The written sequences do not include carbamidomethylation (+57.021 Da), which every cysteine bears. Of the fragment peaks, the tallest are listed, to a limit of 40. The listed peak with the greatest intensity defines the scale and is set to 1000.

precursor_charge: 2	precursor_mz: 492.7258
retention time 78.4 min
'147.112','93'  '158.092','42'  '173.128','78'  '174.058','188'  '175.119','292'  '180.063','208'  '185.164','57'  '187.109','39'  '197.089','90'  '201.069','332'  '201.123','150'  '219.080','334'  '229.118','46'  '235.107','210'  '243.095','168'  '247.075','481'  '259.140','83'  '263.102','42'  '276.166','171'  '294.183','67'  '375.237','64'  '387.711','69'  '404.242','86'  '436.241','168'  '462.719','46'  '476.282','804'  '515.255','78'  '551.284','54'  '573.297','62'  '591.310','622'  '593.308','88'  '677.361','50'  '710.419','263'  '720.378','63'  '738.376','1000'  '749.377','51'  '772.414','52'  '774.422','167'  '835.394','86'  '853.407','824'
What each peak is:
158.092  y1-NH3
173.128  int(TV-CO)
175.119  y1
201.123  int(TV)
219.080  a2
235.107  int(DF-CO)
247.075  b2
259.140  y2-NH3
263.102  int(DF)
276.166  y2
375.237  y3
476.282  y4
573.297  y5-H2O
591.310  y5
738.376  y6
835.394  y7-H2O
853.407  y7
Call: MDFDTVTR
ID confidence: confident
Not ruled out: none found
Modifications: none; Molecular formula: C41H65N11O15S; Intensity explained: 68%; Backbone bonds with an ion: 7 of 7; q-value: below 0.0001; Protein match: Iron-sulfur cluster assembly accessory protein (B9G79_12785, A0A1Z3NA79); Taxon: Bdellovibrio bacteriovorus; Precursor neutral mass: 983.437 Da

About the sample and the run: Experimental condition: organism: Bdellovibrio bacteriovorus; material: cells; extract: whole cell extract; method: Q Exactive, HCD, 120 min gradient. The proteins were cleaved with trypsin. Peptide fragmentation: HCD.